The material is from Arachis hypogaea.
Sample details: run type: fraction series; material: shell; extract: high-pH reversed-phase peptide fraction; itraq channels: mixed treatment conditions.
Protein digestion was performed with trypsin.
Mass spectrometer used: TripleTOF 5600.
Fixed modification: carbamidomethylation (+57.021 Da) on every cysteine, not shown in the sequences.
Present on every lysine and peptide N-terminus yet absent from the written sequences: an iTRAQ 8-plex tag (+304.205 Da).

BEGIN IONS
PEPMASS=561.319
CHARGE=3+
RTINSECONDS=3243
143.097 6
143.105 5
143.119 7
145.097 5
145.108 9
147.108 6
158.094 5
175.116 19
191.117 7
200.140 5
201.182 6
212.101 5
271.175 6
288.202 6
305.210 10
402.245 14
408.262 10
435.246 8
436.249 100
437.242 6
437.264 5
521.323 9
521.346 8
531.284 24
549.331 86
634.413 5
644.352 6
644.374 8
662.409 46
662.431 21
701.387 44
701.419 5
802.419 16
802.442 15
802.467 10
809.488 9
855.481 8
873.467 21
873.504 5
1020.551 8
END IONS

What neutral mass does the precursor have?
The calculation (m/z − 1.00728) × 3 returns 1680.935 Da.

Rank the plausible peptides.
MILFATGLENIR - 0.99

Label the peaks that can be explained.
* 175.116 = y1
* 288.202 = y2
* 402.245 = y3
* 531.284 = y4
* 644.374 = y5
* 701.387 = y6
* 802.442 = y7
* 873.467 = y8
* 437.242 = y8(2+)
* 1020.551 = y9
* 436.249 = b1
* 549.331 = b2
* 662.431 = b3
* 809.488 = b4
* 158.094 = y1-17
* 271.175 = y2-17
* 855.481 = y8-18
* 408.262 = a1
* 521.346 = a2
* 305.210 = tag ion